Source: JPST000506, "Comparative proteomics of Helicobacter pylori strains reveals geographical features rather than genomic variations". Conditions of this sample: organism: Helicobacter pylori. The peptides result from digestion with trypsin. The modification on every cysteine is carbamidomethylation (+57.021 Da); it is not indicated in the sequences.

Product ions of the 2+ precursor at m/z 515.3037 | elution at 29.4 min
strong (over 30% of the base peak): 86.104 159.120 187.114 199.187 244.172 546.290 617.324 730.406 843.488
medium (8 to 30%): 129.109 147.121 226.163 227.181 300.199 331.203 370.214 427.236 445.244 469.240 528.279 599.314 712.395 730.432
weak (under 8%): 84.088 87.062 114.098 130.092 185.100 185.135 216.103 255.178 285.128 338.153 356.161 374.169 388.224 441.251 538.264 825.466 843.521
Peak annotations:
331.203,y3
370.214,y4-H2O
388.224,y4
427.236,y5-H2O
445.244,y5
528.279,y6-H2O
546.290,y6
599.314,y7-H2O
617.324,y7
712.395,y8-H2O
730.406,y8
825.466,y9-H2O
843.488,y9
Interpretation: SVIIATGGSPK, 99%
Formula: C45H80N12O15
Calculated monoisotopic mass: 1028.5866 Da
Source protein: Thioredoxin reductase (trxB, P56431)
Organism: Helicobacter pylori
Stretches of unproven order: S1-V2, S9-K11